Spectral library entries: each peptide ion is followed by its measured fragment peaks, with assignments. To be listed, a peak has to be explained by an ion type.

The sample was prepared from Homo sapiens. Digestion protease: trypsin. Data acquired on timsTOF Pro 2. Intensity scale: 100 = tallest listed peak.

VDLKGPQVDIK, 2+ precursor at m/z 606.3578
260.200 | 8.8 y2; 375.231 | 6.2 y3; 440.212 | 3.7 int(PQVD); 456.273 | 4.4 b4; 513.306 | 6.5 b5; 699.402 | 27.1 y6; 738.416 | 17.8 b7; 756.420 | 100.0 y7; 884.519 | 37.5 y8; 952.517 | 29.2 b9;
997.598 | 34.2 y9; 1037.595 | 3.6 a10; 1065.588 | 6.0 b10; 1094.602 | 5.6 y10-H2O; 1112.625 | 22.4 y10
How sure: confident